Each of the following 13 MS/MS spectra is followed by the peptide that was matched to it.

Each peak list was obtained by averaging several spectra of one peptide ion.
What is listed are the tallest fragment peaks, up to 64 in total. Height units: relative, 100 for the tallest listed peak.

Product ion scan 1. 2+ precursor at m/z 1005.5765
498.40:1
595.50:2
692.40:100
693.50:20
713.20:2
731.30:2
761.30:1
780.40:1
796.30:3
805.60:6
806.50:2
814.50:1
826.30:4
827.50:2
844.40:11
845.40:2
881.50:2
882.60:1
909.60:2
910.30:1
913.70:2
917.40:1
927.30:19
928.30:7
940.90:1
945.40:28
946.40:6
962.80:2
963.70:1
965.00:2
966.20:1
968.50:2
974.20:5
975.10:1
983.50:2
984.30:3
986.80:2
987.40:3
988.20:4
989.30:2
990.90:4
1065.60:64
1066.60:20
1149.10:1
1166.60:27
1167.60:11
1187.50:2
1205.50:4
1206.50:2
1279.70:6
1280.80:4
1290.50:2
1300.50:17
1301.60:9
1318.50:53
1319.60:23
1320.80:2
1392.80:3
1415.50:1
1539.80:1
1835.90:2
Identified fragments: 692.40 is y(6) | 805.60 is y(7) | 968.50 is y(8) | 1065.60 is y(9) | 1166.60 is y(10) | 1279.70 is y(11) | 1392.80 is y(12) | 913.70 is y(16) 2+ | 731.30 is b(7) | 844.40 is b(8) | 945.40 is b(9) | 1205.50 is b(11) | 1318.50 is b(12) | 1835.90 is b(17) | 713.20 is b(7)-H2O | 826.30 is b(8)-H2O | 927.30 is b(9)-H2O | 1187.50 is b(11)-H2O | 1300.50 is b(12)-H2O | 693.50 is y(6) isotope | 806.50 is y(7) isotope | 845.40 is b(8) isotope | 928.30 is b(9)-H2O isotope | 946.40 is b(9) isotope | 1066.60 is y(9) isotope | 1167.60 is y(10) isotope | 1206.50 is b(11) isotope | 1280.80 is y(11) isotope | 1319.60 is b(12) isotope
Peptide call: ALSQAM[Oxidation]LLTPYLPPPLLR
Estimated confidence: confident
Mods: oxidation on M6
Residues the ladder does not order: A1-L2, S3-M6, P13-L17

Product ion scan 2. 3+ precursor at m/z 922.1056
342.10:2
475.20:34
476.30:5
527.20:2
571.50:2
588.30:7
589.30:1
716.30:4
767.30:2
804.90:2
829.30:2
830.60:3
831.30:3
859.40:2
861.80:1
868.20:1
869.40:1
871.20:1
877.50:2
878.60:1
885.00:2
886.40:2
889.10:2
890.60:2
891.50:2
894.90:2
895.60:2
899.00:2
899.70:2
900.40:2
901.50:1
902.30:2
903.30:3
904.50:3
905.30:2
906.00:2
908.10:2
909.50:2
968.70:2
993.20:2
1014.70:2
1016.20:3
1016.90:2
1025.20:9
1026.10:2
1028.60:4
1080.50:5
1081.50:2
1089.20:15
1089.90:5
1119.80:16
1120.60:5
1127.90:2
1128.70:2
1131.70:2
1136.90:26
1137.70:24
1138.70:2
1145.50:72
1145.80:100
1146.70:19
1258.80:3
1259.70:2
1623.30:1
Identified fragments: 475.20 is y(4) | 588.30 is y(5) | 716.30 is y(6) | 829.30 is y(7) | 571.50 is y(10) 2+ | 1014.70 is y(17) 2+ | 1119.80 is y(19) 2+ | 904.50 is b(16) 2+ | 1025.20 is b(18) 2+ | 1089.20 is b(19) 2+ | 1145.80 is b(20) 2+ | 1258.80 is b(22) 2+ | 1016.20 is b(18)-H2O 2+ | 1136.90 is b(20)-H2O 2+ | 476.30 is y(4) isotope | 589.30 is y(5) isotope
Peptide call: ELNGLPIMESNYFDPSKIQLPEDD
Estimated confidence: fairly confident
Mods: none
Residues the ladder does not order: E1-L5, P6-I7, M8-D14, P15-S16, P21-E22

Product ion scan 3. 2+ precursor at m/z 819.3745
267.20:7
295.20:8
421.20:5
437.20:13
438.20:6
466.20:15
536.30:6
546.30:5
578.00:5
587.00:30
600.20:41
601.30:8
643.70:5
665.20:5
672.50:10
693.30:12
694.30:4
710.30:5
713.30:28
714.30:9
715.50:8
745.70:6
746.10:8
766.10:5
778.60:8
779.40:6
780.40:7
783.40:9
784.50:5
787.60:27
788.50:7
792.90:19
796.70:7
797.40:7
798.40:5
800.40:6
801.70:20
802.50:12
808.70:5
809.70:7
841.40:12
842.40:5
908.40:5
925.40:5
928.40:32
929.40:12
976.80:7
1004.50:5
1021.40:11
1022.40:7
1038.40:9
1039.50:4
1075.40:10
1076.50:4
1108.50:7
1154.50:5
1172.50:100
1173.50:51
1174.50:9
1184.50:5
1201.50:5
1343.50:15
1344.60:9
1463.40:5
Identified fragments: 437.20 is y(3) | 600.20 is y(4) | 713.30 is y(5) | 841.40 is y(6) | 421.20 is y(6) 2+ | 928.40 is y(7) | 1075.40 is y(8) | 1172.50 is y(9) | 587.00 is y(9) 2+ | 643.70 is y(10) 2+ | 1343.50 is y(11) | 672.50 is y(11) 2+ | 746.10 is y(12) 2+ | 295.20 is b(2) | 466.20 is b(4) | 710.30 is b(6) | 797.40 is b(7) | 925.40 is b(8) | 1038.40 is b(9) | 1201.50 is b(10) | 1154.50 is y(9)-H2O | 546.30 is b(5)-NH3 | 693.30 is b(6)-NH3 | 780.40 is b(7)-NH3 | 908.40 is b(8)-NH3 | 1021.40 is b(9)-NH3 | 1184.50 is b(10)-NH3 | 267.20 is a(2) | 601.30 is y(4) isotope | 694.30 is b(6)-NH3 isotope | 714.30 is y(5) isotope | 842.40 is y(6) isotope | 929.40 is y(7) isotope | 1022.40 is b(9)-NH3 isotope | 1039.50 is b(9) isotope | 1076.50 is y(8) isotope | 1173.50 is y(9) isotope | 1344.60 is y(11) isotope
Peptide call: FFGNPFSQLYM[Oxidation]DR
Estimated confidence: confident
Mods: oxidation on M11
Source protein: Aldo-keto reductase family 7 member A3 (Akr7a3, P38918)
Residues the ladder does not order: M11-R13

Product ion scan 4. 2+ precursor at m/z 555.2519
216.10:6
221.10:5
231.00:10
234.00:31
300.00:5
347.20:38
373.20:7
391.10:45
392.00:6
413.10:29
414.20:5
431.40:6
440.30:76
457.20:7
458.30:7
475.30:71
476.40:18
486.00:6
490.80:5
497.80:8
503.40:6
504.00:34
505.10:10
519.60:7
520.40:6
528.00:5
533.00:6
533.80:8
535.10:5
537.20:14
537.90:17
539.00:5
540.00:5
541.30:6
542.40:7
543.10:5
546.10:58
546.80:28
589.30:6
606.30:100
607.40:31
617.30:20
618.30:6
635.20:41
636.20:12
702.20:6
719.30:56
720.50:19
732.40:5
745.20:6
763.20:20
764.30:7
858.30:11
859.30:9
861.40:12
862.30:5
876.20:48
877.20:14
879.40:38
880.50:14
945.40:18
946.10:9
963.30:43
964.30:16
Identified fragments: 234.00 is y(2) | 347.20 is y(3) | 475.30 is y(4) | 606.30 is y(5) | 719.30 is y(6) | 879.40 is y(7) | 440.30 is y(7) 2+ | 497.80 is y(8) 2+ | 231.00 is b(2) | 391.10 is b(3) | 504.00 is b(4) | 635.20 is b(5) | 763.20 is b(6) | 876.20 is b(7) | 963.30 is b(8) | 216.10 is y(2)-H2O | 457.20 is y(4)-H2O | 458.30 is y(4)-NH3 | 589.30 is y(5)-NH3 | 861.40 is y(7)-H2O | 745.20 is b(6)-H2O | 858.30 is b(7)-H2O | 945.40 is b(8)-H2O | 546.10 is p-H2O 2+ | 392.00 is b(3) isotope | 476.40 is y(4) isotope | 505.10 is b(4) isotope | 607.40 is y(5) isotope | 636.20 is b(5) isotope | 764.30 is b(6) isotope | 877.20 is b(7) isotope | 880.50 is y(7) isotope | 964.30 is b(8) isotope
Peptide call: DDC[Carbamidomethyl]LMQLSK
Estimated confidence: confident
Mods: carbamidomethylation on C3
Source protein: Lambda-crystallin homolog (Cryl1, Q811X6)
Residues the ladder does not order: none

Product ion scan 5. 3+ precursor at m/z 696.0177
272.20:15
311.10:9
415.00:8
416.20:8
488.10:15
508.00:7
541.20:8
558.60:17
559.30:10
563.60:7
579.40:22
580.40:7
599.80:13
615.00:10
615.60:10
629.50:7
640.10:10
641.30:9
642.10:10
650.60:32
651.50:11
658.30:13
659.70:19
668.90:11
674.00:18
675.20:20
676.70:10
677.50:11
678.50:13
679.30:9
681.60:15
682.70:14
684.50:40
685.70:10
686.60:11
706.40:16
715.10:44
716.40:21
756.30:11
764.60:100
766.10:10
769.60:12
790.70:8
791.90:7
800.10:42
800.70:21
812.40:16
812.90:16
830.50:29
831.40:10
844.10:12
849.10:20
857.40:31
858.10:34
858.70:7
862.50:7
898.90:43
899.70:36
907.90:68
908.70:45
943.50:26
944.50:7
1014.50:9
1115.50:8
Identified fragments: 416.20 is y(3) | 579.40 is y(4) | 716.40 is y(5) | 830.50 is y(6) | 943.50 is y(7) | 1014.50 is y(8) | 508.00 is y(8) 2+ | 1115.50 is y(9) | 558.60 is y(9) 2+ | 615.00 is y(10) 2+ | 650.60 is y(11) 2+ | 715.10 is y(12) 2+ | 764.60 is y(13) 2+ | 800.10 is y(14) 2+ | 857.40 is y(15) 2+ | 907.90 is y(16) 2+ | 272.20 is b(2) | 488.10 is b(4) | 559.30 is b(5) | 658.30 is b(6) | 812.40 is y(6)-H2O | 541.20 is b(5)-H2O | 580.40 is y(4) isotope | 831.40 is y(6) isotope | 944.50 is y(7) isotope
Peptide call: C[Pyro-carbamidomethyl]KTDAVEALTALNHYQIR
Estimated confidence: confident
Mods: cyclised carbamidomethylation on C1
Residues the ladder does not order: C1-K2, Q16-R18

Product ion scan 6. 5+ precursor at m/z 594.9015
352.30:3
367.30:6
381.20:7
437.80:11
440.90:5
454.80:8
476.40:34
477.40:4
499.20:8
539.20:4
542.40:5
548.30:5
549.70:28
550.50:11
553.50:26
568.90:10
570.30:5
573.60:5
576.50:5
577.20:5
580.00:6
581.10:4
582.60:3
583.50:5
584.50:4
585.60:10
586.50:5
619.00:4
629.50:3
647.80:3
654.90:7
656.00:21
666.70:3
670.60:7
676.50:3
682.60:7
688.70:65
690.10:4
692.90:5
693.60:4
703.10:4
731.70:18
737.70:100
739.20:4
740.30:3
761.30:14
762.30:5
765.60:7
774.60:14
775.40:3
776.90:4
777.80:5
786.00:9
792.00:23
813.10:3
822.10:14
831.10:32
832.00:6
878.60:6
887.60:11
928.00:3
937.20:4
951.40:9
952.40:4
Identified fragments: 951.40 is y(8) | 476.40 is y(8) 2+ | 549.70 is y(9) 2+ | 656.00 is y(11) 2+ | 688.70 is y(19) 3+ | 737.70 is y(20) 3+ | 499.20 is b(4) | 761.30 is b(6) | 454.80 is b(7) 2+ | 774.60 is b(14) 2+ | 831.10 is b(15) 2+ | 887.60 is b(16) 2+ | 822.10 is b(15)-H2O 2+ | 762.30 is b(6) isotope | 952.40 is y(8) isotope
Peptide call: DHVFVYFTDHGATGILVFPNEDLHVK
Estimated confidence: confident
Mods: none
Source protein: Legumain (Lgmn, Q9R0J8)
Residues the ladder does not order: D1-F4, V5-Y6, T8-G14, P19-K26

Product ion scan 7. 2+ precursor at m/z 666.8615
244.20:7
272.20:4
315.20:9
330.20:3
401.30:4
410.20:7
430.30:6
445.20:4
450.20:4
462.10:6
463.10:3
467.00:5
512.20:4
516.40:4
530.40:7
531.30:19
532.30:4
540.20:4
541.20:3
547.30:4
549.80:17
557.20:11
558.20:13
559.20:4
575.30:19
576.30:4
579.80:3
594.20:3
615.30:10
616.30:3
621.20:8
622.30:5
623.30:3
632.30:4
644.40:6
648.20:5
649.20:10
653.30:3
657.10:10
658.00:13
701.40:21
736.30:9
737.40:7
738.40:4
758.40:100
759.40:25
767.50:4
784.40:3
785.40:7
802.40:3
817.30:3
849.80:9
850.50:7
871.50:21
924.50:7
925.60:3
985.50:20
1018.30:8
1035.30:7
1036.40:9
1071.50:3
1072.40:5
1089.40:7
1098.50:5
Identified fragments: 244.20 is y(2) | 315.20 is y(3) | 430.30 is y(4) | 531.30 is y(5) | 644.40 is y(6) | 701.40 is y(7) | 758.40 is y(8) | 871.50 is y(9) | 985.50 is y(10) | 549.80 is y(11) 2+ | 575.30 is b(5) | 632.30 is b(6) | 802.40 is b(8) | 330.20 is b(3)-H2O | 445.20 is b(4)-NH3 | 557.20 is b(5)-H2O | 558.20 is b(5)-NH3 | 615.30 is b(6)-NH3 | 784.40 is b(8)-H2O | 785.40 is b(8)-NH3 | 1071.50 is b(11)-H2O | 547.30 is a(5) | 658.00 is p-H2O 2+ | 532.30 is y(5) isotope | 559.20 is b(5)-NH3 isotope | 576.30 is b(5) isotope | 616.30 is b(6)-NH3 isotope | 759.40 is y(8) isotope
Peptide call: FSLNLGGITDAPK
Estimated confidence: confident
Mods: none
Source protein: Protein piccolo (Pclo, Q9JKS6)
Residues the ladder does not order: F1-S2, P12-K13

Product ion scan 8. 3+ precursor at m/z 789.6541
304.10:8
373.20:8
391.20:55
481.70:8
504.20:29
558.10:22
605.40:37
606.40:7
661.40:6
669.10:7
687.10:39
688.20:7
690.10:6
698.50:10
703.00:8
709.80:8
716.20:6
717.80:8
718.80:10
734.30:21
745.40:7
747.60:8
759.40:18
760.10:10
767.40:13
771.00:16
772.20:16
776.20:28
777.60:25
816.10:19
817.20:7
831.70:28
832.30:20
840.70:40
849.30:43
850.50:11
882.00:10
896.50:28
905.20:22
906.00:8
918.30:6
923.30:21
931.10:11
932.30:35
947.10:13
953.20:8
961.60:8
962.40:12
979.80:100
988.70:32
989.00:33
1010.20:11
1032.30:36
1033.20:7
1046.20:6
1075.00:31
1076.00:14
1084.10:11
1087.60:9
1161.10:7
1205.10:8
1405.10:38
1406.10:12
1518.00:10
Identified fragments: 304.10 is y(2) | 391.20 is y(3) | 504.20 is y(4) | 605.40 is y(5) | 734.30 is y(6) | 849.30 is y(7) | 962.40 is y(8) | 481.70 is y(8) 2+ | 661.40 is y(11) 2+ | 718.80 is y(12) 2+ | 776.20 is y(13) 2+ | 840.70 is y(14) 2+ | 905.20 is y(15) 2+ | 1084.10 is y(18) 2+ | 558.10 is b(5) | 687.10 is b(6) | 816.10 is b(7) | 931.10 is b(8) | 1046.20 is b(9) | 1161.10 is b(10) | 703.00 is b(12) 2+ | 760.10 is b(13) 2+ | 882.00 is b(15) 2+ | 932.30 is b(16) 2+ | 989.00 is b(17) 2+ | 1032.30 is b(18) 2+ | 373.20 is y(3)-H2O | 716.20 is y(6)-H2O | 709.80 is y(12)-H2O 2+ | 767.40 is y(13)-H2O 2+ | 831.70 is y(14)-H2O 2+ | 896.50 is y(15)-H2O 2+ | 1075.00 is y(18)-H2O 2+ | 669.10 is b(6)-H2O | 923.30 is b(16)-H2O 2+ | 979.80 is b(17)-H2O 2+ | 606.40 is y(5) isotope | 688.20 is b(6) isotope
Peptide call: AEEDLEEDDDDELDETLSER
Estimated confidence: confident
Mods: none
Source protein: Mitochondrial import receptor subunit TOM22 homolog (Tomm22, Q75Q41)
Residues the ladder does not order: A1-E2, E3-L5, D11-E12, E19-R20

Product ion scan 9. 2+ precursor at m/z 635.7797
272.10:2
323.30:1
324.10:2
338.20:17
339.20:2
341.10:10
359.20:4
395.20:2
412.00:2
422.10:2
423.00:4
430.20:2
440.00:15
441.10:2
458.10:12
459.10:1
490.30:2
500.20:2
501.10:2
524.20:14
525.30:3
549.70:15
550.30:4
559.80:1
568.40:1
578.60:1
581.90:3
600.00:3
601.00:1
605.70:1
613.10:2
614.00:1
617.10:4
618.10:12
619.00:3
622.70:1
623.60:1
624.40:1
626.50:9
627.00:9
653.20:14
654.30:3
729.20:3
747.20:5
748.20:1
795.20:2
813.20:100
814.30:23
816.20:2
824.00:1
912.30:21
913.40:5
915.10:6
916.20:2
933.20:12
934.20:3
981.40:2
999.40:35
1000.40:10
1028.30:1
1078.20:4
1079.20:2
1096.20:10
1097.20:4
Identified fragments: 338.20 is y(2) | 524.20 is y(3) | 653.20 is y(4) | 813.20 is y(5) | 912.30 is y(6) | 999.40 is y(7) | 500.20 is y(7) 2+ | 549.70 is y(8) 2+ | 272.10 is b(3) | 359.20 is b(4) | 458.10 is b(5) | 618.10 is b(6) | 747.20 is b(7) | 933.20 is b(8) | 1096.20 is b(9) | 341.10 is b(4)-H2O | 440.00 is b(5)-H2O | 600.00 is b(6)-H2O | 729.20 is b(7)-H2O | 1078.20 is b(9)-H2O | 626.50 is p-H2O 2+ | 441.10 is b(5)-H2O isotope | 459.10 is b(5) isotope | 525.30 is y(3) isotope | 601.00 is b(6)-H2O isotope | 619.00 is b(6) isotope | 654.30 is y(4) isotope | 748.20 is b(7) isotope | 814.30 is y(5) isotope | 913.40 is y(6) isotope | 934.20 is b(8) isotope | 1000.40 is y(7) isotope | 1079.20 is b(9)-H2O isotope | 1097.20 is b(9) isotope
Peptide call: GDVSVC[Carbamidomethyl]EWYR
Estimated confidence: confident
Mods: carbamidomethylation on C6
Residues the ladder does not order: G1-D2

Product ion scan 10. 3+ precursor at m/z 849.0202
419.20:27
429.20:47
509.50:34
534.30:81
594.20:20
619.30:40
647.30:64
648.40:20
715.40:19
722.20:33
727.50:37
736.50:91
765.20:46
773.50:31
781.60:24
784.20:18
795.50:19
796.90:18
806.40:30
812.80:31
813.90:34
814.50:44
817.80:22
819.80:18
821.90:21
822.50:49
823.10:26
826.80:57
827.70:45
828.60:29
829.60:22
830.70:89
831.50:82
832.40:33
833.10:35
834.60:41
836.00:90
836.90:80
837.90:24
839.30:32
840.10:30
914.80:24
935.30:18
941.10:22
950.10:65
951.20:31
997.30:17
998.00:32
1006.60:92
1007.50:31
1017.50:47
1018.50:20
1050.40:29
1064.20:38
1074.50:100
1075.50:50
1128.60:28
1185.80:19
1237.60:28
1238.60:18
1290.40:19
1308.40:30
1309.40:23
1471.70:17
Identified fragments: 419.20 is y(3) | 534.30 is y(4) | 647.30 is y(5) | 1017.50 is y(8) | 509.50 is y(8) 2+ | 1074.50 is y(9) | 1237.60 is y(10) | 619.30 is y(10) 2+ | 715.40 is b(6) | 935.30 is b(8) | 1050.40 is b(9) | 1308.40 is b(11) | 1471.70 is b(12) | 736.50 is b(12) 2+ | 765.20 is b(13) 2+ | 950.10 is b(16) 2+ | 1006.60 is b(17) 2+ | 1064.20 is b(18) 2+ | 1128.60 is b(19) 2+ | 1185.80 is b(20) 2+ | 796.90 is y(13)-H2O 2+ | 941.10 is b(16)-H2O 2+ | 648.40 is y(5) isotope | 1018.50 is y(8) isotope | 1075.50 is y(9) isotope | 1238.60 is y(10) isotope | 1309.40 is b(11) isotope
Peptide call: EGHLYDGYDEEYGC[Carbamidomethyl]PILDEDR
Estimated confidence: confident
Mods: carbamidomethylation on C14
Source protein: Adenylate kinase isoenzyme 6 (Ak6, Q5EB68)
Residues the ladder does not order: E1-D6, G7-Y8, C14-I16

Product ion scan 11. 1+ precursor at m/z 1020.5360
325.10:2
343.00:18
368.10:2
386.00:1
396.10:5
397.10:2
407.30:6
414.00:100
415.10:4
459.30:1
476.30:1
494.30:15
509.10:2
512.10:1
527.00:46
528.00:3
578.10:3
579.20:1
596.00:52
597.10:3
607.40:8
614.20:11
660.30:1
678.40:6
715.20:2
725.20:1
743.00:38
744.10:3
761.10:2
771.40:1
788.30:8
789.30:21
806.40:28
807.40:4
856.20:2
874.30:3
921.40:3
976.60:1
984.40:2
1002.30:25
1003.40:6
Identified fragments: 494.30 is y(4) | 607.40 is y(5) | 678.40 is y(6) | 806.40 is y(7) | 921.40 is y(8) | 343.00 is b(3) | 414.00 is b(4) | 527.00 is b(5) | 614.20 is b(6) | 788.30 is y(7)-H2O | 789.30 is y(7)-NH3 | 396.10 is b(4)-H2O | 596.00 is b(6)-H2O | 743.00 is b(7)-H2O | 1002.30 is p-H2O | 415.10 is b(4) isotope | 528.00 is b(5) isotope | 597.10 is b(6)-H2O isotope | 744.10 is b(7)-H2O isotope | 807.40 is y(7) isotope
Peptide call: [Acetyl]-GDQALSFLK
Estimated confidence: confident
Mods: acetylation on the N-terminus
Source protein: ADP/ATP translocase 1 (Slc25a4, Q05962)
Residues the ladder does not order: F7-K9

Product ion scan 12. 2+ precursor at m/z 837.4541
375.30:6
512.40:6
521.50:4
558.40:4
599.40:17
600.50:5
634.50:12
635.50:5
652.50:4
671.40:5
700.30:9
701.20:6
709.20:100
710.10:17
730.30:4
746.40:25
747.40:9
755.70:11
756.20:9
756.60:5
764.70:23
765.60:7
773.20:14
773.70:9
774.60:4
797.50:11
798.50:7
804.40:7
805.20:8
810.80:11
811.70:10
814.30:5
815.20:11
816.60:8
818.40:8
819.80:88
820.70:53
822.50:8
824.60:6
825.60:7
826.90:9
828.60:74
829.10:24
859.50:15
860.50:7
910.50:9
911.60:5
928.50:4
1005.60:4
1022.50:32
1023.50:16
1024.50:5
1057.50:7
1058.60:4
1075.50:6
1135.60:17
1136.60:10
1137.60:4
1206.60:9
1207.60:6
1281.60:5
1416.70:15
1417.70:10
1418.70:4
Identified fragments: 375.30 is y(3) | 512.40 is y(4) | 599.40 is y(5) | 746.40 is y(6) | 859.50 is y(7) | 1022.50 is y(8) | 1135.60 is y(9) | 1206.60 is y(10) | 1416.70 is y(12) | 709.20 is y(12) 2+ | 773.20 is y(13) 2+ | 652.50 is b(6) | 928.50 is b(8) | 1075.50 is b(9) | 634.50 is b(6)-H2O | 797.50 is b(7)-H2O | 910.50 is b(8)-H2O | 828.60 is p-H2O 2+ | 600.50 is y(5) isotope | 747.40 is y(6) isotope | 860.50 is y(7) isotope | 1023.50 is y(8) isotope | 1136.60 is y(9) isotope | 1207.60 is y(10) isotope | 1417.70 is y(12) isotope
Peptide call: EKPLALYIFSHNNK
Estimated confidence: confident
Mods: none
Source protein: Aldehyde dehydrogenase family 3 member A2 (Aldh3a2, P30839)
Residues the ladder does not order: P3-L4, N12-K14

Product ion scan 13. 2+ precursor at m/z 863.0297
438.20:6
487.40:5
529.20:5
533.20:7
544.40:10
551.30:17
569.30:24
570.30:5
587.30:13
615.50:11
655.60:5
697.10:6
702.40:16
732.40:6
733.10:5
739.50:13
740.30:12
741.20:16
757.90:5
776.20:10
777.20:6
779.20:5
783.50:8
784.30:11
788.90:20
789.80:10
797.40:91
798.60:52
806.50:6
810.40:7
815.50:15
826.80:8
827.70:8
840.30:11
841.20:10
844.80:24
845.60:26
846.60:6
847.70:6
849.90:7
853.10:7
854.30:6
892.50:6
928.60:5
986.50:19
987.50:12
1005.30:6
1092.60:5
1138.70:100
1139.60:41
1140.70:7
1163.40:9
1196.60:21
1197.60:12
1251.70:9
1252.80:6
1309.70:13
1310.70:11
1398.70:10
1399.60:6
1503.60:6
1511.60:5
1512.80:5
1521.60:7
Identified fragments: 487.40 is y(5) | 544.40 is y(6) | 615.50 is y(7) | 702.40 is y(8) | 815.50 is y(9) | 928.60 is y(10) | 1138.70 is y(12) | 1251.70 is y(13) | 587.30 is b(6) | 797.40 is b(8) | 1309.70 is b(14) | 569.30 is b(6)-H2O | 892.50 is b(9)-H2O | 1092.60 is b(11)-H2O | 570.30 is b(6)-H2O isotope | 798.60 is b(8) isotope | 1139.60 is y(12) isotope | 1252.80 is y(13) isotope | 1310.70 is b(14) isotope
Peptide call: ATISTLPLLISAGAVLGK
Estimated confidence: confident
Mods: none
Source protein: Blood group Rh(D) polypeptide (Rhd, O88298)
Residues the ladder does not order: A1-T5, P7-L8, V15-K18

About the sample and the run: Material from Rattus norvegicus was analysed. Fragmentation was carried out by CID. Fragment tolerance: 0.5 m/z.